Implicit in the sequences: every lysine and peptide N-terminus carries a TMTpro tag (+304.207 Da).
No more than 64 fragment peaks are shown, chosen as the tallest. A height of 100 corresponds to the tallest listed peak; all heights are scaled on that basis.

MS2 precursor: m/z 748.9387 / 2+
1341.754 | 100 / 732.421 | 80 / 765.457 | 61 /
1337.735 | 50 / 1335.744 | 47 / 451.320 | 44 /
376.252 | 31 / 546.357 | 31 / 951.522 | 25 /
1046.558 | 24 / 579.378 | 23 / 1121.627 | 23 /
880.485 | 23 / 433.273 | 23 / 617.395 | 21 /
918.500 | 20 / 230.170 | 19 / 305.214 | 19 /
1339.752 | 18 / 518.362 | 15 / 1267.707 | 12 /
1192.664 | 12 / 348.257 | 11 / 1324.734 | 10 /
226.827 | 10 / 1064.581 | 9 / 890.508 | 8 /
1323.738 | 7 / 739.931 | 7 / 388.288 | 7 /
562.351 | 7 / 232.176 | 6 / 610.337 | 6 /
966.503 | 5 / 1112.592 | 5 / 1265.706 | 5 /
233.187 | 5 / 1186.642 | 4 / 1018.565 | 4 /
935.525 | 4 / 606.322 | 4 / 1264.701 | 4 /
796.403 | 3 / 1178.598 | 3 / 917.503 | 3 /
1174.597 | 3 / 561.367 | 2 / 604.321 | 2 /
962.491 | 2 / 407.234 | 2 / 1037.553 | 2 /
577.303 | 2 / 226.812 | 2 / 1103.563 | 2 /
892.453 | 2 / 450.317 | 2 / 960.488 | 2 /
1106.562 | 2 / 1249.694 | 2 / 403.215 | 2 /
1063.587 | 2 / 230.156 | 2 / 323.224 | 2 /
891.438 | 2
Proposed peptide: AGIADWQK, 99%
Molecular formula: C56[13C]14H111N13[15N]4O18
Theoretical neutral mass: 1495.8644 Da
Matched intensity: 56%
Backbone bonds with an ion: 7 of 7
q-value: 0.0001
Fragment ions: 305.214 (cleaved tag), 348.257 (a1), 376.252 (b1), 433.273 (b2), 451.320 (y1), 518.362 (a3), 546.357 (b3), 561.367 (y2-H2O), 562.351 (y2-NH3), 579.378 (y2), 617.395 (b4), 732.421 (b5), 739.931 (parent-H2O²⁺), 765.457 (y3), 880.485 (y4), 890.508 (a6), 918.500 (b6), 951.522 (y5), 1018.565 (a7), 1046.558 (b7), 1121.627 (y7)

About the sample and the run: The enzyme used for digestion was trypsin. Mass spectrometer used: Orbitrap Fusion Lumos.